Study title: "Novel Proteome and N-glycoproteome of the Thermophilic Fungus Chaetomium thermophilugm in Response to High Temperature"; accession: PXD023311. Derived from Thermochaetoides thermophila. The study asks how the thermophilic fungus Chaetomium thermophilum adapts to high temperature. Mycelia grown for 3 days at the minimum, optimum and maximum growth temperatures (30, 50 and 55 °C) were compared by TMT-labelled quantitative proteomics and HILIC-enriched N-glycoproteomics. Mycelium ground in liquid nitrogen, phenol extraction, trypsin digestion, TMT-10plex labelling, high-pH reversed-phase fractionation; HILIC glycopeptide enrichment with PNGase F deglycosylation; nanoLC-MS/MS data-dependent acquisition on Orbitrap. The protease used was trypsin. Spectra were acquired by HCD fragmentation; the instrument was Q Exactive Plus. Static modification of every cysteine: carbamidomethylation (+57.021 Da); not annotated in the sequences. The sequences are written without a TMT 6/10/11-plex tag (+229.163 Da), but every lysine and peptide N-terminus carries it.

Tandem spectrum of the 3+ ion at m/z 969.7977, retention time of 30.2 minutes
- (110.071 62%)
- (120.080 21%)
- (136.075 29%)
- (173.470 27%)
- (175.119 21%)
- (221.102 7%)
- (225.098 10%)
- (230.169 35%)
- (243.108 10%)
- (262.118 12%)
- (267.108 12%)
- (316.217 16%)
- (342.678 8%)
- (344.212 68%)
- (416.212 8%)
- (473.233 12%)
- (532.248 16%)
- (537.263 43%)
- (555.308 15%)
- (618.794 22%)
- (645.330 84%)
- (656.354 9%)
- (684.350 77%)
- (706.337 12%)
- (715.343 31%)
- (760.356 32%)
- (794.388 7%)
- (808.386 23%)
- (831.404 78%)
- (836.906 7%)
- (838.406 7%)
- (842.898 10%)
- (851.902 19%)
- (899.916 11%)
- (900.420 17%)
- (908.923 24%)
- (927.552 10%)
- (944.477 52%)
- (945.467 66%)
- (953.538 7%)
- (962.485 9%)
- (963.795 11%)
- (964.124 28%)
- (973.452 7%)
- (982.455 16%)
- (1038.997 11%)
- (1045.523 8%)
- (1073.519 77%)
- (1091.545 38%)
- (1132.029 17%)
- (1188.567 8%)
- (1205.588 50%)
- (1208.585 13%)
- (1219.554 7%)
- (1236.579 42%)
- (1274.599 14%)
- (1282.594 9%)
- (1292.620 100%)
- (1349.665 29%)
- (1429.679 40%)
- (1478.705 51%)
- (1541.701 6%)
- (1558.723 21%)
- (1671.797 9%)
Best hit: NPNEFNQYLEHSNFLADINNER
Probability: 99%
Next best: none found
Modifications: only the fixed ones
Chemical formula: C124[13C]4H188N35[15N]O42
Calculated monoisotopic mass: 2906.3786 Da
Bonds covered: 17 of 21
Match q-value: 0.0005
Organism: Chaetomium thermophilum
Measured neutral mass: 2906.371 Da
Residues whose order the peaks leave open: P2-N3, F5-N6, N19-E21
Peak identities: 1292.620 -> y11+, 645.330 -> y5+, 684.350 -> b4+, 1073.519 -> b7+, 344.212 -> b1+, 945.467 -> b6+, 110.071 -> imm(H), 944.477 -> y8+, 1478.705 -> b10+, 1205.588 -> y10+, 1236.579 -> b8+, 1429.679 -> y12+, 1091.545 -> y9+, 230.169 -> intact tag, 760.356 -> y6+, 715.343 -> y12++, 136.075 -> imm(Y), 1349.665 -> b9+, 964.124 -> precursor-NH3+++, 908.923 -> b13++, 808.386 -> b11++, 175.119 -> y1+, 1558.723 -> y13+, 120.080 -> imm(F), 851.902 -> b12++, 900.420 -> b13-H2O++ 13C, 1132.029 -> b17++, 316.217 -> a1+, 532.248 -> y4+, 982.455 -> b14++, 555.308 -> b3+, 1274.599 -> y11-H2O+, 1208.585 -> a8+, 267.108 -> internal EH, 262.118 -> internal FN, 706.337 -> y12-H2O++, 1038.997 -> b15++, 899.916 -> b13-H2O++, 963.795 -> precursor-H2O+++, 243.108 -> internal NQ, 842.898 -> b12-H2O++, 225.098 -> internal HS, 1671.797 -> y14+, 1282.594 -> y21++, 656.354 -> a4+, 1045.523 -> a7+, 1188.567 -> b18++, 973.452 -> b14-H2O++, 1219.554 -> b8-NH3+, 1541.701 -> y13-NH3+